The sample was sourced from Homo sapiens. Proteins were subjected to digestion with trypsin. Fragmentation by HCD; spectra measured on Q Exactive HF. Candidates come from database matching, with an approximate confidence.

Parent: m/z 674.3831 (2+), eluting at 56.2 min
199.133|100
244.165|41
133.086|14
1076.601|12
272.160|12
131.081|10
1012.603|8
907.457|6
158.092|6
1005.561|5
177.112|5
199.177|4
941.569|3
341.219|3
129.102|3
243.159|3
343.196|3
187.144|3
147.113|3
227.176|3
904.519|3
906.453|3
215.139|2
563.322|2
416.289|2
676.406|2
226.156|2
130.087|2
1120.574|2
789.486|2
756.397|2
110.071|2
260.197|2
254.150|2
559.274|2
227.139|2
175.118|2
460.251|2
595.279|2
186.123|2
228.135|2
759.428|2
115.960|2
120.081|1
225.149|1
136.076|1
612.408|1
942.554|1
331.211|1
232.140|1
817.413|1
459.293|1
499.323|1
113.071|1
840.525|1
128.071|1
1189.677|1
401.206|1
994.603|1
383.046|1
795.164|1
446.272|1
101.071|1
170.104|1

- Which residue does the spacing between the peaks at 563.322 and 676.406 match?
  A gap of 113.084 fits leucine or isoleucine (L/I), residue mass 113.084.

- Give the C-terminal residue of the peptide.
  Lysine (K)

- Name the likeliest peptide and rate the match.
  [Carbamidomethyl]-TLATDILM[Oxidation]GVLK (85%)

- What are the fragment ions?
  244.165 a2
1076.601 y10
272.160 b2
131.081 a1
1012.603 y10-CH4SO
1005.561 y9
941.569 y9-CH4SO
129.102 y1-H2O
343.196 b3
147.113 y1
904.519 y8
563.322 y5
416.289 y4
676.406 y6
130.087 y1-NH3
789.486 y7
260.197 y2
254.150 b2-H2O
559.274 b5
612.408 y6-CH4SO
499.323 y5-CH4SO
1189.677 y11
401.206 int LATD

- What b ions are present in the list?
  b2, b3 and b5.

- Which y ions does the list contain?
  y1, y2, y4, y5, y6, y7, y8, y9, y10 and y11.

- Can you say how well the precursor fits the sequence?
  From the calculated m/z, 674.3812, an error of +2.7 ppm follows.